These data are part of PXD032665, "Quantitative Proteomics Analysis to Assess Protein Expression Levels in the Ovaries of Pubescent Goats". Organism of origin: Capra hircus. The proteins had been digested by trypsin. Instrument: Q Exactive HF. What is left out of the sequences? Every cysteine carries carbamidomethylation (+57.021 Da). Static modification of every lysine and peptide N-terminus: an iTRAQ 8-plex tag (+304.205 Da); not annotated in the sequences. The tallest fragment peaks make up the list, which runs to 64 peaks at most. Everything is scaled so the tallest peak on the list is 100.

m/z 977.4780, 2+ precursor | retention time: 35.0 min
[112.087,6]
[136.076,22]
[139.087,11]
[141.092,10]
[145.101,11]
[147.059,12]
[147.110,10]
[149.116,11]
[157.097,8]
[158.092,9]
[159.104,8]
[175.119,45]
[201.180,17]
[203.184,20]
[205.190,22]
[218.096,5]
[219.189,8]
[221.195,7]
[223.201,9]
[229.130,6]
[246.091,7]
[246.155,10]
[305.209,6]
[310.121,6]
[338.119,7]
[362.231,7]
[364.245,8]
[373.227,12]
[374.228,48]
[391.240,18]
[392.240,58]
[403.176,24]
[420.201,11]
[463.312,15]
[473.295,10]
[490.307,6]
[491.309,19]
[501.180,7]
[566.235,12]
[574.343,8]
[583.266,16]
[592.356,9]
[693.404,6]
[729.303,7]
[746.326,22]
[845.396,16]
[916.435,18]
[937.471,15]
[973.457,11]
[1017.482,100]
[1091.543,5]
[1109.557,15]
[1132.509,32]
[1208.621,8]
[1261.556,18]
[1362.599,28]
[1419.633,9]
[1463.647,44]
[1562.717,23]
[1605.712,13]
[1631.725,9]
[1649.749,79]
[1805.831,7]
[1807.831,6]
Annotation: 175.119 is y1; 246.155 is y2; 845.396 is y6; 916.435 is y7; 1017.482 is y8; 1132.509 is y9; 1261.556 is y10; 1362.599 is y11; 1463.647 is y12; 1562.717 is y13; 392.240 is b1; 491.309 is b2; 592.356 is b3; 693.404 is b4; 937.471 is b6; 1109.557 is b8; 158.092 is y1-NH3; 229.130 is y2-NH3; 473.295 is b2-H2O; 574.343 is b3-H2O; 1091.543 is b8-H2O; 364.245 is a1; 463.312 is a2; 112.087 is immonium R-NH3; 136.076 is immonium Y
Matches:
1. SVTTEDTALYYCAR, secure
Formula: C77[13C]7H132N21[15N]O29S
Calculated monoisotopic mass: 1952.9456 Da
Precursor error: -2.1 ppm
Explained intensity: 51%
Backbone bonds with an ion: 10 of 13
Cleavage: one end was not made by the enzyme